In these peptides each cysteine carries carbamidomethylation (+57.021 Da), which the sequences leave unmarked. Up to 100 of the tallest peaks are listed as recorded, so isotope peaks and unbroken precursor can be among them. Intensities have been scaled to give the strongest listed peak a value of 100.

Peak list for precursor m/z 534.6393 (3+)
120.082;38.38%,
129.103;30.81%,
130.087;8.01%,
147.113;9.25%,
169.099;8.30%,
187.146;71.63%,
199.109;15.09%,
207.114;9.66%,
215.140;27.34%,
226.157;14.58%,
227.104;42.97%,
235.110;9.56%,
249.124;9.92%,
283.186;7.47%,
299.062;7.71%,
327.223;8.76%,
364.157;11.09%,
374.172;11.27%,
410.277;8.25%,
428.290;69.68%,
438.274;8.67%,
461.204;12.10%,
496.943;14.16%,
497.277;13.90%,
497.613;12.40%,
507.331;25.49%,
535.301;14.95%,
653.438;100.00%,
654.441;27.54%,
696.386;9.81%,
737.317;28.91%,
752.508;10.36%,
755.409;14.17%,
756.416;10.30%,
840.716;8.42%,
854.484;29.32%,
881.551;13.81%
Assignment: LPEFSFEVPKPAIK 90%
Modified residues: none
Share of listed intensity explained: 59%
Bonds covered: 7 of 13
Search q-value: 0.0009
Order not shown by the fragments: E3-F6, P9-K10, P11-I13
Marked peaks: 653.438: y6, 428.290: y4, 120.082: Imm-F, 129.103: y1-H2O, 737.317: PEFSFE internal, 654.441: y6 isotope, 507.331: PKPAI internal, 496.943: y13 3+, 497.277: y13 3+ isotope, 881.551: y8, 497.613: y13 3+ 2nd isotope, 461.204: PEFS internal, 374.172: PEF internal, 752.508: y7, 696.386: y12 2+, 147.113: y1, 327.223: y6 2+, 410.277: y4-H2O, 130.087: y1-NH3

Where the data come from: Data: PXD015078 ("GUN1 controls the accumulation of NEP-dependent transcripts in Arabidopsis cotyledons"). Sampled organism(s): Arabidopsis thaliana. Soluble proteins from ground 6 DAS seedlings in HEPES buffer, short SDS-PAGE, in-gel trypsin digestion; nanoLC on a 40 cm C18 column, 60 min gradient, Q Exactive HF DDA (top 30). Experimental condition: strain: Col-0; genotype: wild type; material: seedlings (cotyledons); treatment: lincomycin; time: 6 days after sowing; extract: soluble protein fraction. Proteins were subjected to digestion with trypsin.